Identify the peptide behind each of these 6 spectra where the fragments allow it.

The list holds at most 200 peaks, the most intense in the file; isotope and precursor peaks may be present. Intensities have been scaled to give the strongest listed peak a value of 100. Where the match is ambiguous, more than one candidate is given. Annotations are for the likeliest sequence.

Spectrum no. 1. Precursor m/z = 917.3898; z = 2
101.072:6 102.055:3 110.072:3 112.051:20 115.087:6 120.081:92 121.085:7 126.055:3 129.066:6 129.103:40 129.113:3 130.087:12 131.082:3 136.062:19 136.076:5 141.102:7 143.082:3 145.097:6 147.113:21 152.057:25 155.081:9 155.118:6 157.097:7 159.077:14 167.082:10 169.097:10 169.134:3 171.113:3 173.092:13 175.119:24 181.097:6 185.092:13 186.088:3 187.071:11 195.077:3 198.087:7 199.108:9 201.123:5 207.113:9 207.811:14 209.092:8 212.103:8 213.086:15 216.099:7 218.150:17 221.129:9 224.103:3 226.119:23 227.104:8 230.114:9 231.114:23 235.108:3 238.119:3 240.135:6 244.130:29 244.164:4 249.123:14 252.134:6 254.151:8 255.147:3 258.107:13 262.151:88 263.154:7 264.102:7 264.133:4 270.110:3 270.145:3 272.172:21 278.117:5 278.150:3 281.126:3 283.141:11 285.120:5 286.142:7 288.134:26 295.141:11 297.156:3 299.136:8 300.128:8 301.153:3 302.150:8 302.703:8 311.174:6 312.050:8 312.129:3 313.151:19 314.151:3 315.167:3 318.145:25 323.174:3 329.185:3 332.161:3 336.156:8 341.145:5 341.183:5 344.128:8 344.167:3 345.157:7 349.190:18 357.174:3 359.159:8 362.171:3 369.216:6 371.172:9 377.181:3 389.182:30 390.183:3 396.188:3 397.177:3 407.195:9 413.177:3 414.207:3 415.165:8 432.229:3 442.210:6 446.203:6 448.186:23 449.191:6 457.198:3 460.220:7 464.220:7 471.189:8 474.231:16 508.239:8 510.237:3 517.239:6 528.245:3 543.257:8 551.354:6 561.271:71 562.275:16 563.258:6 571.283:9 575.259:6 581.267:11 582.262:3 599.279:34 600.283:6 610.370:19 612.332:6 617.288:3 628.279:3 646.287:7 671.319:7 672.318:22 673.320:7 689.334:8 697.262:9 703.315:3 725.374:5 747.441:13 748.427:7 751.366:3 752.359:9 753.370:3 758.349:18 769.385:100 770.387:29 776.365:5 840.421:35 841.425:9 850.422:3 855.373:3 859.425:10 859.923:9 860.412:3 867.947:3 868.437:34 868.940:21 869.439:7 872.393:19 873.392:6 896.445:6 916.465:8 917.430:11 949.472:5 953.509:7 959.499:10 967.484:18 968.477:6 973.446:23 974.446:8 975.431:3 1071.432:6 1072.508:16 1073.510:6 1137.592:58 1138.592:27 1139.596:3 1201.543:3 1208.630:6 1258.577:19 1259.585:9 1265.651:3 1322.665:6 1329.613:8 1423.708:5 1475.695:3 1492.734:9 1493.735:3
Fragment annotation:
120.081,imm F
561.271,y5+
129.103,y1-H2O+
389.182,b4-H2O+
288.134,b3-H2O+
318.145,SFT-H2O internal
973.446,y9-H3PO4+
147.113,y1+
1258.577,y12-H3PO4+
872.393,y8-H3PO4+
349.190,y3+
758.349,y7-H3PO4+
218.150,y2+
1072.508,y10-H3PO4+
562.275,y5+ isotope
159.077,b2+
258.107,AGE internal
130.087,y1-NH3+
407.195,b4+
230.114,TAG internal
1259.585,y12-H3PO4+ isotope
344.128,PDM internal
359.159,TAGE internal
1329.613,y13-H3PO4+
212.103,TAG-H2O internal
689.334,y6+
974.446,y9-H3PO4+ isotope
336.156,SFT internal
543.257,y5-H2O+
415.165,PDMA internal
646.287,b7-H2O+
121.085,imm F isotope
671.319,y6-H2O+
460.220,b5-H2O+
286.142,GEV internal
464.220,y4+
446.203,y4-H2O+
1073.510,y10-H3PO4+ isotope
101.072,imm Q
873.392,y8-H3PO4+ isotope
1071.432,y9+
517.239,b6-H2O+
341.145,QPD internal
201.123,y2-NH3+
332.161,y3-NH3+
1201.543,y11-H3PO4+
315.167,VTN internal
377.181,FTAG internal
297.156,VTN-H2O internal
102.055,imm E
390.183,b4-H2O+ isotope
357.174,AGEV internal
131.082,a2+
278.150,a3+
First choice: ASFTAGEVTNS(ph)QPDMAK (confidence 95%)
PTMs: phosphorylation on S11
Error: -0.1 ppm

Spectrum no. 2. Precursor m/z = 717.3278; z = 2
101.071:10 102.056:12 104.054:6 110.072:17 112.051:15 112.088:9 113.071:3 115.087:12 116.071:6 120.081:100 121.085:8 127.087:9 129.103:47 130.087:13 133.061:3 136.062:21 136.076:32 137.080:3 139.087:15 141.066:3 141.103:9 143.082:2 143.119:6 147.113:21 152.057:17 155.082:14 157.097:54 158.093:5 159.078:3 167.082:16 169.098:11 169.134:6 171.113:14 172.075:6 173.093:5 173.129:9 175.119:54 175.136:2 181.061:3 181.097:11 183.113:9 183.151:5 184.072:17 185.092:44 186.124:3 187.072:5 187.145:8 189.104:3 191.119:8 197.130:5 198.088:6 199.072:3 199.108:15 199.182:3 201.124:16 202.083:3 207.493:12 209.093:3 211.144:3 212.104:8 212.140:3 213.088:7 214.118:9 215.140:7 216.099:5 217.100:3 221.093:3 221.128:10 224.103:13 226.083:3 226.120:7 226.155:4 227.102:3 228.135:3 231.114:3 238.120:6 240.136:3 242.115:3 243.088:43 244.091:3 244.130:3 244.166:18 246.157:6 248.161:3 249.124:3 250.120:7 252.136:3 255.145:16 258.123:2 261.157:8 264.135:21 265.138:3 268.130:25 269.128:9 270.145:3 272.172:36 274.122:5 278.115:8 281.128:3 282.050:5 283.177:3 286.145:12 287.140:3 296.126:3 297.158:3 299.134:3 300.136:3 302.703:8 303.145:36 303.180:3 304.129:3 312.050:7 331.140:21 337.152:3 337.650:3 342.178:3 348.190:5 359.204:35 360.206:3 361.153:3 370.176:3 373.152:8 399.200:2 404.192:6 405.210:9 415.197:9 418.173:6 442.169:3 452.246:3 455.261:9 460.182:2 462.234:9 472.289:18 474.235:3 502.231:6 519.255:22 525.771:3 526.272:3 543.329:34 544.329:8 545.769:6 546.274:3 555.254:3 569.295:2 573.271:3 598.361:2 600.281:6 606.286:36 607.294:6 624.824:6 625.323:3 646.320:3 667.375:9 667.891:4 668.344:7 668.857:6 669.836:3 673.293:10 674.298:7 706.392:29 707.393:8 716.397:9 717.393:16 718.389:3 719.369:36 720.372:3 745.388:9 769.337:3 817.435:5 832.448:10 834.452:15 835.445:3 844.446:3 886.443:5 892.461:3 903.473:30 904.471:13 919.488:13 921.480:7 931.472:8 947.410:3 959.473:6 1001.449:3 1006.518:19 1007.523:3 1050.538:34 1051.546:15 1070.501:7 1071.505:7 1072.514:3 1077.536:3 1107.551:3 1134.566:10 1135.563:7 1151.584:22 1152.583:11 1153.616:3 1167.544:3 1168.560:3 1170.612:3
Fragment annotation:
120.081,imm F
157.097,a2+
175.119,y1+
185.092,b2+
272.172,y2+
359.204,y3+
543.329,y5+
1050.538,y9-H3PO4+
136.076,imm Y
903.473,y8-H3PO4+
706.392,y6+
268.130,b3-H2O+
1151.584,y10-H3PO4+
472.289,y4+
255.145,y2-NH3+
201.124,LS internal
167.082,b2-H2O+
834.452,y7+
199.108,PT internal
1051.546,y9-H3PO4+ isotope
171.113,PT-CO internal
904.471,y8-H3PO4+ isotope
286.145,b3+
1152.583,y10-H3PO4+ isotope
181.097,PT-H2O internal
221.128,TF-CO internal
101.071,imm Q
183.113,LS-H2O internal
415.197,b4-H2O+
173.129,LS-CO internal
455.261,y4-NH3+
112.088,imm R-NH3
121.085,imm F isotope
544.329,y5+ isotope
707.393,y6+ isotope
668.344,p-H3PO4++
668.857,p-H3PO4++ isotope
624.824,y11-H3PO4++
502.231,b5-H3PO4+
158.093,y1-NH3+
348.190,YAL internal
1001.449,y8+
342.178,y3-NH3+
835.445,y7+ isotope
137.080,imm Y isotope
625.323,y11-H3PO4++ isotope
525.771,y9-H3PO4++
360.206,y3+ isotope
249.124,TF internal
231.114,TF-H2O internal
526.272,y9-H3PO4++ isotope
First choice: SPTFS(ph)QYALSPR (confidence 98%)
PTMs: phosphorylation on S5
Error: +1.6 ppm

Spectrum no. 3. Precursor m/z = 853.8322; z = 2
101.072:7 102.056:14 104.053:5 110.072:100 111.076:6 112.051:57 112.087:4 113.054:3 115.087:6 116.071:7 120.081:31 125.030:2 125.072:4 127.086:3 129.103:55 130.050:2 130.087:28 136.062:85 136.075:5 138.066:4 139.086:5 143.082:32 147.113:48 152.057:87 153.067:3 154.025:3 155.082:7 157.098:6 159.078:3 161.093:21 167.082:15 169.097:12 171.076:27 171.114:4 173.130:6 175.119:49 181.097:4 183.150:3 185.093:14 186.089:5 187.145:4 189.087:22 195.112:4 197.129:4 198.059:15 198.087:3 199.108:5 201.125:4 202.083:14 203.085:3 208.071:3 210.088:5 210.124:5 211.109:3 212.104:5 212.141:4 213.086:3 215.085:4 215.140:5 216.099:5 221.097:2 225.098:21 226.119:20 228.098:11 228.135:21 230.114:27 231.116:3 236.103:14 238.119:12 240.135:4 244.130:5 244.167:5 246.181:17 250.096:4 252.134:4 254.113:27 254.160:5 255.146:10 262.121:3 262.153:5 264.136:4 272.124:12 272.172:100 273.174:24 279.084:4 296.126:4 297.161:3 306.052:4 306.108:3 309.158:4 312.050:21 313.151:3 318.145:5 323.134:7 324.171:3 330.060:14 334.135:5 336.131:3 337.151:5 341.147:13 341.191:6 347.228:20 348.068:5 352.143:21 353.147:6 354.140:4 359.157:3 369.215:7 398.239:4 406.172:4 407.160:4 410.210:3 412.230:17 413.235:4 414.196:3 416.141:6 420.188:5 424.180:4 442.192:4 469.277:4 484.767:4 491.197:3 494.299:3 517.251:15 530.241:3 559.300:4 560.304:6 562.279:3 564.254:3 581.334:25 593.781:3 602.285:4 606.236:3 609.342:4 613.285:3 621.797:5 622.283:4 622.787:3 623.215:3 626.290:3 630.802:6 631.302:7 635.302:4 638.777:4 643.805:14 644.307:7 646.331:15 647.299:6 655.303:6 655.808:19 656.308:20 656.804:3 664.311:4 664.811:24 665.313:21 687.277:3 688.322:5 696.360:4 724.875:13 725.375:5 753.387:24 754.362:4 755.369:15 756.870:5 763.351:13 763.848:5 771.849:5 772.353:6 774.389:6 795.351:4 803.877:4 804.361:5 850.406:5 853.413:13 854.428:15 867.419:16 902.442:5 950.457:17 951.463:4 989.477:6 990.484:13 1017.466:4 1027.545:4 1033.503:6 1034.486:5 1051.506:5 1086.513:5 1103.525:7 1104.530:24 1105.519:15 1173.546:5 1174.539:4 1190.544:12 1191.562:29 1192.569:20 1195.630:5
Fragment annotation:
129.103,y1-H2O+
147.113,y1+
120.081,imm F
130.087,y1-NH3+
171.076,b2-H2O+
581.334,y5+
753.387,y7+
189.087,b2+
161.093,a2+
347.228,y3+
950.457,y9-H3PO4+
246.181,y2+
867.419,y8+
272.124,b3-H2O+
1051.506,y10-H3PO4+
850.406,y8-NH3+
951.463,y9-H3PO4+ isotope
696.360,y6+
494.299,y4+
359.157,b4-H3PO4+
First choice: TSTS(ph)TTT(ph)NGDSFTVK (confidence 25%); alternatively TST(ph)STTT(ph)NGDSFTVK (confidence 15%); alternatively TSTST(ph)TT(ph)NGDSFTVK (confidence 15%); alternatively TSTS(ph)TT(ph)TNGDSFTVK (confidence 5%); alternatively none of these (confidence 40%)

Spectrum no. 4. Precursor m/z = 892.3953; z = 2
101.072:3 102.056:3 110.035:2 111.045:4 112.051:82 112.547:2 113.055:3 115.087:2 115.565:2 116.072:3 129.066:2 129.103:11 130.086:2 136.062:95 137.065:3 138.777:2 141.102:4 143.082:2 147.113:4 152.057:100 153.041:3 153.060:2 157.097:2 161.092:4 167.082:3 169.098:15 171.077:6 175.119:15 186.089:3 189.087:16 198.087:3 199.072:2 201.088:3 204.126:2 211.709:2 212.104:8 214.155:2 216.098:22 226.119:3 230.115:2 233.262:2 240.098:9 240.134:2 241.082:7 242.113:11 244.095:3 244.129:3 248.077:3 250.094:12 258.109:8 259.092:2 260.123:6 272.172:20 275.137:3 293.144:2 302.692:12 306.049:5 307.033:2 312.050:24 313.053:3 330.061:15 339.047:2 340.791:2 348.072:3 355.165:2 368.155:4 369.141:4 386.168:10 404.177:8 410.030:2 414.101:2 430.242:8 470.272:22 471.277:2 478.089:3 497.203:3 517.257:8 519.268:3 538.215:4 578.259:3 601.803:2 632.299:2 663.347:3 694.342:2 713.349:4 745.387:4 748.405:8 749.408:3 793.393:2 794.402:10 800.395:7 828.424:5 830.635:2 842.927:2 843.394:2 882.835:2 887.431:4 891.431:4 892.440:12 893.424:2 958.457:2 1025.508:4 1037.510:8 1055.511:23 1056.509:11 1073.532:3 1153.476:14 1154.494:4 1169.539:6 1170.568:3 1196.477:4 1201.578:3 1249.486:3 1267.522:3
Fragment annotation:
1055.511,y11-H3PO4+
470.272,y4+
272.172,y2+
189.087,b2+
175.119,y1+
1153.476,y11+
1056.509,y11-H3PO4+ isotope
386.168,b4-H2O+
517.257,b5+
258.109,b3-H2O+
404.177,b4+
800.395,y8-H3PO4+
171.077,b2-H2O+
1169.539,y12-H3PO4+
1154.494,y11+ isotope
161.092,a2+
887.431,y9-H3PO4+
713.349,y7-H3PO4+
101.072,imm Q
1267.522,y12+
958.457,y10-H3PO4+
843.394,p-H3PO4++
471.277,y4+ isotope
First choice: STSQLNPASSSSS(ph)PTPR (confidence 60%); alternatively STSQLNPASSS(ph)SSPTPR (confidence 15%); alternatively STSQLNPASSSS(ph)SPTPR (confidence 10%); alternatively STSQLNPASS(ph)SSSPTPR (confidence 5%)

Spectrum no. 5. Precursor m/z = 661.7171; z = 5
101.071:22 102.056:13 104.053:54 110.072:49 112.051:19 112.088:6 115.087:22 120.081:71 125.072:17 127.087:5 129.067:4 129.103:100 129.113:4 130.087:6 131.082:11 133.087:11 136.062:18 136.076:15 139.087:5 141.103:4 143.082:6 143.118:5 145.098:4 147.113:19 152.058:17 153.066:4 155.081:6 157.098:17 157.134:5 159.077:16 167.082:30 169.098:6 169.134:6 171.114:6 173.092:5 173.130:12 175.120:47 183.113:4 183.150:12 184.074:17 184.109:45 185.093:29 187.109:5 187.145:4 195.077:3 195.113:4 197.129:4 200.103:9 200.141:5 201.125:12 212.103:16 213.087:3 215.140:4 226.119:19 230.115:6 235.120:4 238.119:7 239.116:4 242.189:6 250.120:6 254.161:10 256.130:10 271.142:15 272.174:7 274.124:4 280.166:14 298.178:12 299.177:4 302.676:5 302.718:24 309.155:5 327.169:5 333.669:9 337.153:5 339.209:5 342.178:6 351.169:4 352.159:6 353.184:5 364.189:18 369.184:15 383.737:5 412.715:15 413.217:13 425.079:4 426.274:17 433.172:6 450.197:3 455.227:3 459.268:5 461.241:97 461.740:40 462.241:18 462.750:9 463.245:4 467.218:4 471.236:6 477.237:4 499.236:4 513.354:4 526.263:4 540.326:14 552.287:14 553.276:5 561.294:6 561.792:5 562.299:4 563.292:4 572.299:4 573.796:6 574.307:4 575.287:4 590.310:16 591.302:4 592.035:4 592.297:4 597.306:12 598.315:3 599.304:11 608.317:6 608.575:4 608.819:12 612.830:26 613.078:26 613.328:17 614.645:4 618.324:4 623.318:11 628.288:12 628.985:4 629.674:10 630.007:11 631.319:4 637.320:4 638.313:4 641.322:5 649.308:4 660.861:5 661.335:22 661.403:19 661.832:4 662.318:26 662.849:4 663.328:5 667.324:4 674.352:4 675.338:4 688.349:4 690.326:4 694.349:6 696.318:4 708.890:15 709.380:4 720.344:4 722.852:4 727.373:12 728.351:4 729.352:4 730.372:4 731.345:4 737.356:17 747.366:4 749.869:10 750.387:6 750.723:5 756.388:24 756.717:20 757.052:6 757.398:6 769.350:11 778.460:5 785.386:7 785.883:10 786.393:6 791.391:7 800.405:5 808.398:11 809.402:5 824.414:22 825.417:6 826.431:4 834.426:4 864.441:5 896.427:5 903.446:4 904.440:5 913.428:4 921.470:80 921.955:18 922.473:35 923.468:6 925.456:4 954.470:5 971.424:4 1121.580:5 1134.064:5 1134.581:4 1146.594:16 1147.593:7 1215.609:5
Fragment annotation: -
First choice: no peptide assigned

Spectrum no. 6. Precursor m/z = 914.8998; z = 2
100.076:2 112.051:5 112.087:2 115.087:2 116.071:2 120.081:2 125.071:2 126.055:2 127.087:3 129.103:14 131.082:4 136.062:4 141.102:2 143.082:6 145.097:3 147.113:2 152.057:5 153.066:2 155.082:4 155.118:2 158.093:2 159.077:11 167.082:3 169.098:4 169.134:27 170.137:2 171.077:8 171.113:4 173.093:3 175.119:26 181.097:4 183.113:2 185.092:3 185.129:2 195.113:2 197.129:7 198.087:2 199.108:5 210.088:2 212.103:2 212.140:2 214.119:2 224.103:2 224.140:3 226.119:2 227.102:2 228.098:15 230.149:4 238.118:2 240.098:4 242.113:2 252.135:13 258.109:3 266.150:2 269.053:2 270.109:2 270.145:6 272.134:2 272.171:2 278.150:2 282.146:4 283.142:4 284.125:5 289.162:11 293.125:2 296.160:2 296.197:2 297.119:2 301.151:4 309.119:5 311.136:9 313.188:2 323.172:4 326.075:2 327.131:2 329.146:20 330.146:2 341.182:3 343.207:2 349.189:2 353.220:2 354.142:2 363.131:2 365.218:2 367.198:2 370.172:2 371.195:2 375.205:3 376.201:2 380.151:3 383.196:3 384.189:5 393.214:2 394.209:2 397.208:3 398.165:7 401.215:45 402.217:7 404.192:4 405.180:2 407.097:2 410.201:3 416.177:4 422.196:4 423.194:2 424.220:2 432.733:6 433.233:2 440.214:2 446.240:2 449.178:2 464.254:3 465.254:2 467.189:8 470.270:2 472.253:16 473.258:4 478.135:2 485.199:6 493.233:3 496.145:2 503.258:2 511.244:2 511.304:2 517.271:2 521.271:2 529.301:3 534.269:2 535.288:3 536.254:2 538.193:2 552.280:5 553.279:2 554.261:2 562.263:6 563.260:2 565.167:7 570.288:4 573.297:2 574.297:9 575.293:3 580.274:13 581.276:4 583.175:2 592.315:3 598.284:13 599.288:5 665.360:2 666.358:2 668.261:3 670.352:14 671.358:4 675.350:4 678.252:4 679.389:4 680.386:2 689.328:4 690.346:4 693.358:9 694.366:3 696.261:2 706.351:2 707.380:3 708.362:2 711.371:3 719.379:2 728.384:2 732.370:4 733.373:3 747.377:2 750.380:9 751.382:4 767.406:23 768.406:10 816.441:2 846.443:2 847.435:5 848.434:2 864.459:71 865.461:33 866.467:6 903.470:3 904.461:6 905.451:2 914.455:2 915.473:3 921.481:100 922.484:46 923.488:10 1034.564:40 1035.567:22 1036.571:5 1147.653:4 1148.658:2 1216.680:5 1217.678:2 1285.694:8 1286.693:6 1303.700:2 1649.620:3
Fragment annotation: -
First choice: unassigned

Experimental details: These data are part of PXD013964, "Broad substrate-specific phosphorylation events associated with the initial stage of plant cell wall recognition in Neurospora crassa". Derived from Neurospora crassa. The mass spectrometer used for acquisition was Q Exactive.